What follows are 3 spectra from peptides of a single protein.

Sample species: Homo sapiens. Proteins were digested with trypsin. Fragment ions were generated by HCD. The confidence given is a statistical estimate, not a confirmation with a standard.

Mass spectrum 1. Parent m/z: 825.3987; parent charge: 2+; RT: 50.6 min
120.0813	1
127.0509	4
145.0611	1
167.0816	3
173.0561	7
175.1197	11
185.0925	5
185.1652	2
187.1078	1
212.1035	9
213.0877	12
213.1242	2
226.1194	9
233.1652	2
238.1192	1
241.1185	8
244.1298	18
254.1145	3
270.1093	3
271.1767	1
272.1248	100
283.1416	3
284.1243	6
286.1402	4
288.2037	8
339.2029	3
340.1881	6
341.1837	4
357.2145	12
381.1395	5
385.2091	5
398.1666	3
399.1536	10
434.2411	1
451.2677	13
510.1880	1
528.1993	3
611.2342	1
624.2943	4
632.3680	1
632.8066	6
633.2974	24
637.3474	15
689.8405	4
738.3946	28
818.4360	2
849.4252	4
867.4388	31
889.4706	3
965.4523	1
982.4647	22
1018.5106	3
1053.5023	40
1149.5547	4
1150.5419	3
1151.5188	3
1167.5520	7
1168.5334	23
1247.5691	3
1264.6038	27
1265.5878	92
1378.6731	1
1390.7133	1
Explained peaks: y1+ +R 175.12; y2+ +L 288.20; y3+ +Y 451.27; y4+ +W 637.35; y5+ +T 738.39; y6+ +E 867.44; y7+ +D 982.46; y8+ +A 1053.50; y9+ +N(+0.98) 1168.53; y10+ +P 1265.59; y10++ 633.30; y11+ +L 1378.67; y11++ 689.84; b2+ +GD 173.06; b3+ +V 272.12; b4+ +L 385.21; y2-NH3+ 271.18; y3-NH3+ 434.24; y6-H2O+ 849.43; y10-H2O+ 1247.57; y10-H2O++ 624.29; b3-H2O+ 254.11; a2+ 145.06; a3+ 244.13; a4+ 357.21; internal-PN(+0.98)-CO 185.09; internal-PN(+0.98) 213.09; internal-PN(+0.98)A 284.12; internal-PN(+0.98)AD 399.15; internal-PN(+0.98)ADE 528.20
Peptide call: GDVLPN(+0.98)ADETWYLR (prob. 99%)

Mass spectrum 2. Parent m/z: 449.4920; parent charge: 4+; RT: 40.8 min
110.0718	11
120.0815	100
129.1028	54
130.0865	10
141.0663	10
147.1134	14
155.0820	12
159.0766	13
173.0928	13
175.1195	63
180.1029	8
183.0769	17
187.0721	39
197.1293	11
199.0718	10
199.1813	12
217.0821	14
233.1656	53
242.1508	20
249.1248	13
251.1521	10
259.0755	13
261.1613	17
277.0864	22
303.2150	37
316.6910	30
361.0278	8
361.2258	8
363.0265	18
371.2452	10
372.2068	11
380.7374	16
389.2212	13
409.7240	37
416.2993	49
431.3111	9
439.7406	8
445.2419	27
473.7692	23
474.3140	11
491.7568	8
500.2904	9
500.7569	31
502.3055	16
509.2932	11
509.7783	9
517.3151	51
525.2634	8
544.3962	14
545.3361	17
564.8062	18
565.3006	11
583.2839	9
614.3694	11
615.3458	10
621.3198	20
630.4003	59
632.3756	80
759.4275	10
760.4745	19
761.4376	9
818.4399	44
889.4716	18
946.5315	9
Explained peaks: y1+ +K 147.11; y2+ +R 303.22; y3+ +K 431.31; y4+ +L 544.40; y6+ +SE 760.47; y6++ 380.74; y8+ +GE 946.53; y8++ 473.77; y9++ +A 509.29; b2+ +FL 261.16; b4+ +AG 389.22; b5+ +L 502.31; y1-H2O+ 129.10; y1-NH3+ 130.09; y9-H2O++ 500.29; y10-H2O++ 564.81; y10-NH3++ 565.30; a2+ 233.17; a4+ 361.23; p-NH3++++ 445.24; internal-LAG 242.15; imm F 120.08
Peptide call: FLAGLM(+15.99)EAGESELKRK (prob. 99%)

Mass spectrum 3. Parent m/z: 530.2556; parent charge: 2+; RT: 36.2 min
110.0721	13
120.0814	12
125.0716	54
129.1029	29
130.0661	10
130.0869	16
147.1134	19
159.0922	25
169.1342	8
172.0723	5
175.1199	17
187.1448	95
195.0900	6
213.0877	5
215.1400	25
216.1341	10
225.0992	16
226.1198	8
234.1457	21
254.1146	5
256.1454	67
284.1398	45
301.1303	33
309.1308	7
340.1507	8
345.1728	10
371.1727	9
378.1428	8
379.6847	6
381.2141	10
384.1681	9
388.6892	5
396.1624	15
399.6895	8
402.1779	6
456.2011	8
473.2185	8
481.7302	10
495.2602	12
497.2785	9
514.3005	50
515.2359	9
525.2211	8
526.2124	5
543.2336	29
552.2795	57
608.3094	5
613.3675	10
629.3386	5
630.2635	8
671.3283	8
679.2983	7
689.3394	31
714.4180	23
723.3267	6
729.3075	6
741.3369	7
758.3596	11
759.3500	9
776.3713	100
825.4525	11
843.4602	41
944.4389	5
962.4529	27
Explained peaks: y1+ +K 147.11; y2+ +S 234.15; y3+ +F 381.21; y4+ +N 495.26; y5+ +G 552.28; y6+ +H 689.34; y6++ 345.17; y7+ +S 776.37; y7++ 388.69; y8+ +W 962.45; y8++ 481.73; b2+ +PW 284.14; b3+ +S 371.17; b6+ +HGN 679.30; b6++ 340.15; y1-H2O+ 129.10; y1-NH3+ 130.09; y2-H2O+ 216.13; y6-H2O+ 671.33; y7-H2O+ 758.36; y7-NH3+ 759.35; y7-H2O++ 379.68; y8-H2O+ 944.44; y8-NH3++ 473.22; a2+ 256.15; internal-GN 172.07; internal-HG 195.09; internal-SH 225.10; internal-HGN 309.13; internal-SHGN 396.16; internal-HGNF 456.20; imm H 110.07; imm F 120.08; imm W 159.09
Peptide call: PWSHGNFSK (prob. 99%)

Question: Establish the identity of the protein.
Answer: T-cell surface glycoprotein CD1e, membrane-associated (CD1E, P15812).

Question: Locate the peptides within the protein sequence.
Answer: PWSHGNFSK (79-87), FLAGLMEAGESELKRK (193-208), GDVLPNADETWYLR (257-270).

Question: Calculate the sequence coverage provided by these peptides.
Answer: Of the 388 residues in the protein, the peptides cover 39, or 10%.